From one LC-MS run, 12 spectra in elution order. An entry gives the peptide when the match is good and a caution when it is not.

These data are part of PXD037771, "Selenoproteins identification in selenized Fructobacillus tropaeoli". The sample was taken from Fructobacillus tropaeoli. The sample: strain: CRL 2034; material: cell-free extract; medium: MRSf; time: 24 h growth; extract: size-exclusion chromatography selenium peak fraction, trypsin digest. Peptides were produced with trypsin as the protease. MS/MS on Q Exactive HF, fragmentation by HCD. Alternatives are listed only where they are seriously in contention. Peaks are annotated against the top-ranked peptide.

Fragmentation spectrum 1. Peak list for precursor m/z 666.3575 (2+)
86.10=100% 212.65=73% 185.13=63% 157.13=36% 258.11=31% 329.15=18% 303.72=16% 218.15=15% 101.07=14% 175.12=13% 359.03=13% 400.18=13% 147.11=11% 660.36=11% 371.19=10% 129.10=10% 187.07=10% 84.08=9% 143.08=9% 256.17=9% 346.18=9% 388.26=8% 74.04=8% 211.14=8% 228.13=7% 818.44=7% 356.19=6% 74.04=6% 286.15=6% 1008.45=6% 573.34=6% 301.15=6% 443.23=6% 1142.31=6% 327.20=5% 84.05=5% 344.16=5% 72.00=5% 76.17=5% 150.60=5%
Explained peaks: y1 +K 147.11, y2 +A 218.15, y4 +AV 388.26, y6 +GQ 573.34, y7 +S 660.36, y9 +SA 818.44, b2 +IA 185.13, b3 +A 256.17, b4 +D 371.19, y1-H2O 129.10, a2 157.13, internal AA 143.08, internal AD 187.07, internal AAD 258.11, internal AASA 301.15, internal AADA 329.15, internal ASGQ 344.16, internal GQAV 356.19, immonium Q-NH3 84.05, immonium K-NH3 84.08, immonium L/I 86.10, immonium Q 101.07
Candidates, best first: {"IAADAASASGQAVAK via the M+1 peak": 0.90}
Formula: C55H95N17O21
Bonds covered: 9 of 14
Species: Fructobacillus tropaeoli
Precursor neutral mass: 1330.700 Da (M+1 peak)
Order not fixed by the main ion series: I1-A2, S7-A8, G10-Q11, A12-V13

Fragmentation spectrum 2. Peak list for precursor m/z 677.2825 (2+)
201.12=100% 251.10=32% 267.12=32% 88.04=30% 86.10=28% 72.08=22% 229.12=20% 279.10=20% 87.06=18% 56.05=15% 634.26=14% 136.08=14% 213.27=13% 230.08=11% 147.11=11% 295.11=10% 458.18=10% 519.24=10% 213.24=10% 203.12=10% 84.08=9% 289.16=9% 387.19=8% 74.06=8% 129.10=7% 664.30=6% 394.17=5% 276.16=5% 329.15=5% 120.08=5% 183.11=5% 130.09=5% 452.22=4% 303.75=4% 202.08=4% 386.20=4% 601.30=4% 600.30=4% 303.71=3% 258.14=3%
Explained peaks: y1 +K 147.11, y2 +E 276.16, y4 +DQ 519.24, y5 +D 634.26, b2 +DL 229.12, y1-H2O 129.10, y1-NH3 130.09, y2-H2O 258.14, y3-H2O 386.20, y3-NH3 387.19, a1 88.04, a2 201.12, internal ND-CO 202.08, internal ND 230.08, immonium K-NH3 84.08, immonium L/I 86.10, immonium N 87.06, immonium F 120.08
Candidates, best first: {"DLNDNFDDQEK via the M+1 peak": 0.95}
Formula: C55H81N15O25
Bonds covered: 5 of 10
Species: Fructobacillus tropaeoli
Precursor neutral mass: 1352.550 Da (M+1 peak)
Order not fixed by the main ion series: D1-L2, N3-F6, D8-Q9

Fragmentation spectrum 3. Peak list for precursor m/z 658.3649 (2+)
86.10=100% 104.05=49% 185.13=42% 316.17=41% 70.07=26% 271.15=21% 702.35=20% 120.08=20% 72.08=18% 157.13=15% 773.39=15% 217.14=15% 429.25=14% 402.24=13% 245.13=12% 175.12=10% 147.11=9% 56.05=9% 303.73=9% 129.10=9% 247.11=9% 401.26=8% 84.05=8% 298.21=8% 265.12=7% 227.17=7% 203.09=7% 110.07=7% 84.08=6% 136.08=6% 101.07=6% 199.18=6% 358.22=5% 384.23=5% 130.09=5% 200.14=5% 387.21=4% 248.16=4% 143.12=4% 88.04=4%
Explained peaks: y1 +R 175.12, y3 +NI 402.24, y6 +GQD 702.35, y7 +A 773.39, y7 2+ 387.21, b2 +LA 185.13, b3 +M 316.17, b4 +L 429.25, a2 157.13, a4 401.26, internal LL-CO 199.18, internal AM 203.09, internal ML-CO 217.14, internal LL 227.17, internal ML 245.13, internal LLA 298.21, internal MLL 358.22, immonium Q-NH3 84.05, immonium L/I 86.10, immonium D 88.04, immonium Q 101.07, immonium M 104.05
Candidates, best first: {"LAMLLAGQDNIR via the M+1 peak": 0.99}
Formula: C56H99N17O17S
Bonds covered: 7 of 11
Species: Fructobacillus tropaeoli
Precursor neutral mass: 1314.715 Da (M+1 peak)
Order not fixed by the main ion series: L1-A2, G7-D9, N10-I11

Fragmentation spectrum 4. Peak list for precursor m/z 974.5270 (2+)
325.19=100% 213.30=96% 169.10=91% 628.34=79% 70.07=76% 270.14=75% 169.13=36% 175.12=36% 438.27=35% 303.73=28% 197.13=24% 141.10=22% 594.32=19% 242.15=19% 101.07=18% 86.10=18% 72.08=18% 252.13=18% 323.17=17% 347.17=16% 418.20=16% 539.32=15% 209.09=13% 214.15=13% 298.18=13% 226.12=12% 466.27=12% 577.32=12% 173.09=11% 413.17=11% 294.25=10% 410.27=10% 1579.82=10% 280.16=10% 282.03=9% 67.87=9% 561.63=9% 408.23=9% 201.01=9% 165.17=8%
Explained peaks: y1 +R 175.12, y3 +GD 347.17, y4 +A 418.20, y6 +PL 628.34, b2 +PA 169.10, b3 +T 270.14, b5 +PV 466.27, b6 +Q 594.32, b3-H2O 252.13, a2 141.10, a3 242.15, a5 438.27, internal PV-CO 169.13, internal AT 173.09, internal PV 197.13, internal TPV-H2O 280.16, internal TPV 298.18, internal PVQ 325.19, internal PVQIT 539.32, immonium P 70.07, immonium V 72.08, immonium L/I 86.10, immonium Q 101.07
Candidates, best first: {"PATPVQITGLNEVPLAGDR": 0.90}
Formula: C85H142N24O28
Bonds covered: 8 of 18
Species: Fructobacillus tropaeoli
Precursor neutral mass: 1947.039 Da
Order not fixed by the main ion series: P1-A2, P4-V5, I7-V13, P14-L15, G17-D18

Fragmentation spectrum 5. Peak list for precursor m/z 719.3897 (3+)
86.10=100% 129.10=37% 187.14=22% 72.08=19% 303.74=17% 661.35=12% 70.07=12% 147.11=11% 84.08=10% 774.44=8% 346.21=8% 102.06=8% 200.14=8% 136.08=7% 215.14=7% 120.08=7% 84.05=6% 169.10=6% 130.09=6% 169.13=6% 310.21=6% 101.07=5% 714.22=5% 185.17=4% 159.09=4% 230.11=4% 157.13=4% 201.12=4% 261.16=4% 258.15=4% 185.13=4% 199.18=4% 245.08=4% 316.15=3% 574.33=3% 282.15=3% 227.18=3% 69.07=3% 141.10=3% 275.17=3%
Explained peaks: y1 +K 147.11, y2 +Q 275.17, y3 +A 346.21, y5 +DI 574.33, y6 +S 661.35, y7 +L 774.44, b2 +AK 200.14, y1-H2O 129.10, y1-NH3 130.09, y2-NH3 258.15, internal AI-CO 157.13, internal AI 185.13, internal IL-CO 199.18, internal IS 201.12, internal IL 227.18, internal DE 245.08, internal PLV 310.21, internal ISD 316.15, immonium P 70.07, immonium V 72.08, immonium E-H2O 84.05, immonium K-NH3 84.08, immonium L/I 86.10, immonium Q 101.07, immonium E 102.06
Candidates, best first: {"AKPLVISDEDEAILSDIAQK via the M+1 peak": 0.90}
Formula: C94H159N23O34
Bonds covered: 7 of 19
Species: Fructobacillus tropaeoli
Precursor neutral mass: 2155.147 Da (M+1 peak)
Order not fixed by the main ion series: A1-K2, P3-I13, D16-I17

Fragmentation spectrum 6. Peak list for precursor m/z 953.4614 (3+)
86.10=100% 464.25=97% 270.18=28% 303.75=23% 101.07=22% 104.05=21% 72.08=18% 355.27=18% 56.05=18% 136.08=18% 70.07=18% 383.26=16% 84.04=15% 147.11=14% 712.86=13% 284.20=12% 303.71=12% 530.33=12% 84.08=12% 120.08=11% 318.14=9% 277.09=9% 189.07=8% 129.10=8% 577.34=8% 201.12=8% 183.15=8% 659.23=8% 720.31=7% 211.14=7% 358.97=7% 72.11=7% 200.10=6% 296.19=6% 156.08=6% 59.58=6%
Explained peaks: y1 +K 147.11, y4 +PGY 464.25, y5 +L 577.34, b3 +VGL 270.18, b4 +L 383.26, b5 +F 530.33, a2 129.10, a4 355.27, internal LP-CO 183.15, internal GM 189.07, internal QA 200.10, internal LP 211.14, internal GLL 284.20, internal PGY 318.14, immonium P 70.07, immonium V 72.08, immonium E-H2O 84.04, immonium K-NH3 84.08, immonium L/I 86.10, immonium Q 101.07, immonium M 104.05, immonium F 120.08, immonium Y 136.08
Candidates, best first: {"VGLLFN(+0.98)GQGSQQAGMGTDLYENLPGYK": 0.40, "VGLLFNGQGSQQAGMGTDLYEN(+0.98)LPGYK": 0.10, "anything else": 0.50}
Precursor neutral mass: 2857.362 Da

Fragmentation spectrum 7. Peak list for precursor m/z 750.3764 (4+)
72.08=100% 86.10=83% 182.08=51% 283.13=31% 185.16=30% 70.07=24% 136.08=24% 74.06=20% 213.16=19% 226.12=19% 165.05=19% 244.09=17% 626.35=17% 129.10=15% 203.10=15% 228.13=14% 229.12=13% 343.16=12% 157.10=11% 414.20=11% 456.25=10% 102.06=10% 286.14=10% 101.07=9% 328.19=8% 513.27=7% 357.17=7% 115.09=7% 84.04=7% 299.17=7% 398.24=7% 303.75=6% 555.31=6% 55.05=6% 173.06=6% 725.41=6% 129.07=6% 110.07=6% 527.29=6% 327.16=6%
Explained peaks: y1 +Y 182.08, y2 +T 283.13, b2 +VL 213.16, b3 +D 328.19, b5 +GA 456.25, b6 +V 555.31, b7 +A 626.35, b8 +V 725.41, a2 185.16, internal GA 129.07, internal GV-CO 129.10, internal GV 157.10, internal DG 173.06, internal TT 203.10, internal PQ 226.12, internal GAV 228.13, internal LD 229.12, internal DGA 244.09, internal LDG 286.14, internal GAVA 299.17, internal PQT 327.16, internal DGAV 343.16, internal LDGA 357.17, immonium P 70.07, immonium V 72.08, immonium T 74.06, immonium E-H2O 84.04, immonium L/I 86.10, immonium Q 101.07, immonium E 102.06, immonium H 110.07, immonium Y 136.08
Candidates, best first: {"VLDGAVAVLDGAAGVEPQTETVWHQATTY": 0.90}
Formula: C133H204N34O45
Bonds covered: 8 of 28
Species: Fructobacillus tropaeoli
Precursor neutral mass: 2997.476 Da
Order not fixed by the main ion series: V1-L2, G4-A5, L9-T27

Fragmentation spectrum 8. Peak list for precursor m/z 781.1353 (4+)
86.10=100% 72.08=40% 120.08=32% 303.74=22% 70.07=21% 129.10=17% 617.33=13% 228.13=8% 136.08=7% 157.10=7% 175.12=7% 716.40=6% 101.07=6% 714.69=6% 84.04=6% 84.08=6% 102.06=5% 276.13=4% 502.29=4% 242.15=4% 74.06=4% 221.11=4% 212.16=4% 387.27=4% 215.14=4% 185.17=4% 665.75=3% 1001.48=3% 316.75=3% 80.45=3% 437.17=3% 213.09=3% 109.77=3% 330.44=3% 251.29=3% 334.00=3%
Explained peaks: y1 +R 175.12, y3 +LV 387.27, y4 +D 502.29, y5 +D 617.33, y6 +V 716.40, b2 +GV 157.10, b3 +A 228.13, a2 129.10, internal PD 213.09, internal GAL 242.15, internal AFG 276.13, immonium P 70.07, immonium V 72.08, immonium T 74.06, immonium E-H2O 84.04, immonium L/I 86.10, immonium Q 101.07, immonium E 102.06, immonium F 120.08
Candidates, best first: {"GVAFGALFPDSPDTM(+15.99)HQVGEFALVDDLVR via the M+2 peak": 0.90}
Formula: C140H211N35O44S
Bonds covered: 7 of 28
Species: Fructobacillus tropaeoli
Precursor neutral mass: 3120.512 Da (M+2 peak)
Order not fixed by the main ion series: G1-V2, F4-L23, L27-V28

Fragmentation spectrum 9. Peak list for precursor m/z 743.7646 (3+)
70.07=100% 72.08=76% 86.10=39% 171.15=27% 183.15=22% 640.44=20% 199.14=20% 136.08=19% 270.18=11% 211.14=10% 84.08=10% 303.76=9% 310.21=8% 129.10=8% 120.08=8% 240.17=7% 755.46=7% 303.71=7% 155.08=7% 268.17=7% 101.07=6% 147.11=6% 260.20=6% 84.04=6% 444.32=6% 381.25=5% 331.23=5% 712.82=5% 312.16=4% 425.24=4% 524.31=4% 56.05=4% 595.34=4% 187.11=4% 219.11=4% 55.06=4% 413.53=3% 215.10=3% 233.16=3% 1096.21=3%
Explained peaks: y1 +K 147.11, y2 +L 260.20, y3 +A 331.23, y4 +L 444.32, y6 +PV 640.44, y7 +D 755.46, b2 +VV 199.14, b3 +A 270.18, y1-H2O 129.10, a2 171.15, internal GP 155.08, internal PI-CO 183.15, internal VD-CO 187.11, internal PI 211.14, internal VD 215.10, internal AF 219.11, internal GPI 268.17, internal PIV 310.21, internal VDP 312.16, internal PVLA 381.25, internal DPVL 425.24, internal PIVVD 524.31, immonium P 70.07, immonium V 72.08, immonium Q-NH3 84.04, immonium K-NH3 84.08, immonium L/I 86.10, immonium Q 101.07, immonium F 120.08, immonium Y 136.08
Candidates, best first: {"VVAFLQDYAGPIVVDPVLALK via the M+2 peak": 0.90}
Formula: C107H171N23O28
Bonds covered: 8 of 20
Precursor neutral mass: 2228.272 Da (M+2 peak)
Order not fixed by the main ion series: F4-V14, P16-V17

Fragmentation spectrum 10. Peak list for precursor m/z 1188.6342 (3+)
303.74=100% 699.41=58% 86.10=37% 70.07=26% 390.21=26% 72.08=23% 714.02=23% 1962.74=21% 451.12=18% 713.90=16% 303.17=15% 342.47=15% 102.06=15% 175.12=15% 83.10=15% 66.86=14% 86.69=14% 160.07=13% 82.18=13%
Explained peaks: y1 +R 175.12, y2 +Q 303.17, y3 +S 390.21, y6 +PVL 699.41, immonium P 70.07, immonium V 72.08, immonium L/I 86.10, immonium E 102.06
Candidates, best first: {"LFTGLDESLTELELPTVNANQYVTLTPVLSQR via the M+2 peak": 0.55, "anything else": 0.45}
Precursor neutral mass: 3562.881 Da (M+2 peak)

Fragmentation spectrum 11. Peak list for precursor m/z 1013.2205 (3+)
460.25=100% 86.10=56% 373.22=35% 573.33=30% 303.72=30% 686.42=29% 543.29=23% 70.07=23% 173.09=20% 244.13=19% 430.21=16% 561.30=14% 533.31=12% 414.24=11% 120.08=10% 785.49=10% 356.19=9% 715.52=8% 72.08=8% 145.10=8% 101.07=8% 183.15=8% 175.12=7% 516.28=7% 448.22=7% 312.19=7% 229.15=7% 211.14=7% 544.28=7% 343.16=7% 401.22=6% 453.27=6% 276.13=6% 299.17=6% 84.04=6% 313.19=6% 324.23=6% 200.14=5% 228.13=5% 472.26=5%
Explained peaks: y1 +R 175.12, y3 +PT 373.22, y4 +S 460.25, y5 +I 573.33, y6 +I 686.42, y7 +V 785.49, b2 +TA 173.09, b3 +A 244.13, b5 +FG 448.22, b6 +L 561.30, y3-NH3 356.19, b5-H2O 430.21, b6-H2O 543.29, a2 145.10, a6 533.31, internal LP-CO 183.15, internal NI-CO 200.14, internal LP 211.14, internal NI 228.13, internal AFG 276.13, internal QAV 299.17, internal IQA 313.19, internal LPI 324.23, internal NID 343.16, internal PILE 453.27, immonium P 70.07, immonium V 72.08, immonium E-H2O 84.04, immonium L/I 86.10, immonium Q 101.07, immonium F 120.08
Candidates, best first: {"TAAFGLPILENIDLNDQNIQAVIISPTR via the M+1 peak": 0.85, "anything else": 0.15}
Formula: C135H222N36O43
Bonds covered: 10 of 27
Precursor neutral mass: 3036.640 Da (M+1 peak)
Order not fixed by the main ion series: T1-A2, F4-G5, P7-A21, P26-T27

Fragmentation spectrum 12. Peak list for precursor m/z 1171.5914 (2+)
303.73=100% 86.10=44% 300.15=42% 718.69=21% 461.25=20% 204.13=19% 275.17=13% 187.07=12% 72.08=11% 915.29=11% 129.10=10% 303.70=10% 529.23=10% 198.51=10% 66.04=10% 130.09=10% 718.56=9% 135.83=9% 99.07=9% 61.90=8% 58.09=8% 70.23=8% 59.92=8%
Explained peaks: y2 +GK 204.13, y3 +A 275.17, y4 +W 461.25, b2 +DA 187.07, b3 +L 300.15, y1-H2O 129.10, y1-NH3 130.09, immonium L/I 86.10
Candidates, best first: {"DALLANILTDDYANITYWAGK via the M+1 peak": 0.90}
Formula: C107H161N25O34
Bonds covered: 5 of 20
Species: Fructobacillus tropaeoli
Precursor neutral mass: 2341.168 Da (M+1 peak)
Order not fixed by the main ion series: D1-A2, L4-Y17, G20-K21